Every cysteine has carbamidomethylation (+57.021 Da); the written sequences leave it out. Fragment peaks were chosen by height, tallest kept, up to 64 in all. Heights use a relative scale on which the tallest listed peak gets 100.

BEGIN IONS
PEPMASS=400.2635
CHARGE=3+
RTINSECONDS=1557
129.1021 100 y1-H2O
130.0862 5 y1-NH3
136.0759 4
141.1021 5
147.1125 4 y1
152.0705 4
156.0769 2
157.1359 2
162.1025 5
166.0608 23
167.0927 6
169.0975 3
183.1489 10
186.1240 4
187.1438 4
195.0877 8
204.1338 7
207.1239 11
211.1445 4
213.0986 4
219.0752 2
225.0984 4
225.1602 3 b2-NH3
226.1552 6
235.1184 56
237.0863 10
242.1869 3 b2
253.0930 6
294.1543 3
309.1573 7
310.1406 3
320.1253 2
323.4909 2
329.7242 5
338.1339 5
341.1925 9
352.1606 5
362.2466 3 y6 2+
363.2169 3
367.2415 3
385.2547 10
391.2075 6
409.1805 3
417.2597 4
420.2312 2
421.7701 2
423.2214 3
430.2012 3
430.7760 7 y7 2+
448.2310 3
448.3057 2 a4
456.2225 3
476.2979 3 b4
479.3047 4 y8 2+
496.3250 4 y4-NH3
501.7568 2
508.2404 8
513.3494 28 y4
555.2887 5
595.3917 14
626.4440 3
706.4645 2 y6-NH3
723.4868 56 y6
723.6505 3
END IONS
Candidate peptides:
* LKPHPLPLRK | 0.99
Modified residues: none
Share of listed intensity explained: 42%
Bonds covered: 5 of 9
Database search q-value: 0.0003

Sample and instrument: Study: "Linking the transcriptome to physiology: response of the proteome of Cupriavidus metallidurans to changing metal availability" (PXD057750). Taxonomy: Cupriavidus metallidurans CH34. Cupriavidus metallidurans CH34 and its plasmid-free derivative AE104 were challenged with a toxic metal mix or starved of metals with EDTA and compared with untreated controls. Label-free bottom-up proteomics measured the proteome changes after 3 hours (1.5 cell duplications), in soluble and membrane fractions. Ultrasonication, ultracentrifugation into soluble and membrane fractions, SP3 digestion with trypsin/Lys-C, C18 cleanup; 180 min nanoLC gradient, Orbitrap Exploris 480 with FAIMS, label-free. Recorded for this sample: medium: Tris-buffered mineral salt medium with sodium gluconate. Protease used: trypsin. Acquired on Orbitrap Exploris 480 with HCD.